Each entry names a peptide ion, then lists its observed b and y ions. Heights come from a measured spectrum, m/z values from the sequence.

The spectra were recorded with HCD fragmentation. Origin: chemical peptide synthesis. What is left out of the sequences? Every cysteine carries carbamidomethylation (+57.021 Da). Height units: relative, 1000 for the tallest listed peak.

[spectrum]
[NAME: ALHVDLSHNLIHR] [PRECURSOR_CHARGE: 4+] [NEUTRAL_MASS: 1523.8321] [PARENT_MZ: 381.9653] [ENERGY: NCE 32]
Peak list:
(156.593 100) <y2++>
(175.119 870) <y1>
(185.128 40) <b2>
(263.821 90) <y6+++>
(268.645 60) <b5++>
(269.677 30) <y4++>
(292.831 60) <y7+++>
(312.178 1000) <y2>
(322.187 310) <b3>
(326.698 40) <y5++>
(329.838 20) <b9+++>
(395.228 450) <y6++>
(421.256 50) <b4>
(425.262 470) <y3>
(437.233 140) <b8++>
(438.744 340) <y7++>
(447.578 210) <y11+++>
(494.254 210) <b9++>
(495.286 170) <y8++>
(536.283 230) <b5>
(538.346 420) <y4>
(552.799 310) <y9++>
(602.333 150) <y10++>
(649.367 70) <b6>
(652.389 850) <y5>
(736.399 70) <b7>
(789.448 110) <y6>
(876.480 130) <y7>

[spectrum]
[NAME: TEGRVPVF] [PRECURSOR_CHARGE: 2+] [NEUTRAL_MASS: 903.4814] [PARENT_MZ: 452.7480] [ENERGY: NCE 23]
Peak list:
(166.086 700) <y1>
(231.098 360) <b2>
(265.155 10) <y2>
(272.148 20) <b5++>
(320.674 410) <b6++>
(362.207 130) <y3>
(370.208 570) <b7++>
(402.224 30) <y7++>
(461.276 20) <y4>
(543.289 290) <b5>
(674.398 850) <y6>
(739.410 1000) <b7>
(803.441 110) <y7>

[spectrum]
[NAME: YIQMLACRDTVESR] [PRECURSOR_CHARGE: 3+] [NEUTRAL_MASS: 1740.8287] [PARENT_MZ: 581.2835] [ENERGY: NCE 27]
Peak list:
(262.151 50) <y2>
(277.155 90) <b2>
(391.194 10) <y3>
(405.213 50) <b3>
(511.738 40) <y8++>
(536.254 10) <b4>
(547.256 130) <y9++>
(591.310 20) <y5>
(603.798 130) <y10++>
(669.319 330) <y11++>
(733.348 1000) <y12++>
(789.890 80) <y13++>

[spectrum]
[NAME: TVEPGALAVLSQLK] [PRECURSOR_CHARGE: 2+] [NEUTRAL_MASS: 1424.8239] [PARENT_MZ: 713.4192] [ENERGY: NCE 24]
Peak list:
(147.113 30) <y1>
(201.123 410) <b2>
(260.197 20) <y2>
(330.166 280) <b3>
(388.255 20) <y3>
(475.287 90) <y4>
(548.840 1000) <y11++>
(555.277 40) <b6>
(588.372 110) <y5>
(613.361 250) <y12++>
(668.361 30) <b7>
(687.440 120) <y6>
(739.398 20) <b8>
(758.477 200) <y7>
(838.467 10) <b9>
(871.561 110) <y8>
(942.598 20) <y9>
(951.551 10) <b10>
(999.620 40) <y10>
(1096.672 590) <y11>
(1225.715 120) <y12>

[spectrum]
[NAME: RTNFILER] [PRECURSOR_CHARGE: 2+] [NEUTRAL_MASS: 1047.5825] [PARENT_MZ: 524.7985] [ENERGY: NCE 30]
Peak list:
(175.119 1000) <y1>
(304.162 60) <y2>
(316.679 30) <b5++>
(372.199 30) <b3>
(417.246 30) <y3>
(519.267 190) <b4>
(530.330 50) <y4>
(632.352 310) <b5>
(677.398 100) <y5>
(745.436 250) <b6>
(791.441 100) <y6>
(874.478 710) <b7>
(892.489 380) <y7>